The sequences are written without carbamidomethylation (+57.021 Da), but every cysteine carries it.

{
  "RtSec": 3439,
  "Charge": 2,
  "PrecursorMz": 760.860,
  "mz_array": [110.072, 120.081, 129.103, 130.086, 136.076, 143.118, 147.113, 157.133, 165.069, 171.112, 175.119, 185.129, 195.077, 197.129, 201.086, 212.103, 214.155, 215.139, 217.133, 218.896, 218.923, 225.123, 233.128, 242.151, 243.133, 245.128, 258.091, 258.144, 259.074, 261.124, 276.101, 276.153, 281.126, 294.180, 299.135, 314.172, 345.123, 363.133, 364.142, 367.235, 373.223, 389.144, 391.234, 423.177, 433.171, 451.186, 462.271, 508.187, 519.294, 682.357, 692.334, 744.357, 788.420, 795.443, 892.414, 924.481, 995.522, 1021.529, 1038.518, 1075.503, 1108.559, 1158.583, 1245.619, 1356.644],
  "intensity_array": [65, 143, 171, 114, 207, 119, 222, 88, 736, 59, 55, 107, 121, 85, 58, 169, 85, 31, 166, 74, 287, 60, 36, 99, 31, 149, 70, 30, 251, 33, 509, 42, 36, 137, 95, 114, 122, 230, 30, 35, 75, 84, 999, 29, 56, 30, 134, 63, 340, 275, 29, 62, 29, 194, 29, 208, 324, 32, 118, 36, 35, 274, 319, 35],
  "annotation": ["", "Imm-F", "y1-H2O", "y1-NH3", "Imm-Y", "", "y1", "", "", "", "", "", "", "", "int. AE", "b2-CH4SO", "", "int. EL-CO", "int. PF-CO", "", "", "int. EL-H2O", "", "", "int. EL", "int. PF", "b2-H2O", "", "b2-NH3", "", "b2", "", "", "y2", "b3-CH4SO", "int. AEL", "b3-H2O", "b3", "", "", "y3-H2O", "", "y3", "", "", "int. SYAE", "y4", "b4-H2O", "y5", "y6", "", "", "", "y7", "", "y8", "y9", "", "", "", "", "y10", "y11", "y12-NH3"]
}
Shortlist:
1. M[+15.9949]QSYAELYGAPFK (confidence 99%)
PTMs: oxidation on M1
Formula: C70H101N15O21S
Monoisotopic mass: 1519.7017 Da
Share of listed intensity explained: 70%
Bonds covered: 11 of 12
From protein: Trifunctional enzyme subunit alpha, mitochondrial (Mtpalpha, Q9V397)
Protein positions: 746-758
Observed mass: 1519.705 Da

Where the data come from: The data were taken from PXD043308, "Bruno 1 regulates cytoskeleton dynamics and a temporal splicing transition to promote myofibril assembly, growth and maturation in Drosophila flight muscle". The specimen is from Drosophila melanogaster. Recorded for this sample: material: flight muscle. Enzyme used for proteolysis: trypsin. Spectra were acquired by HCD fragmentation; the instrument was Q Exactive HF.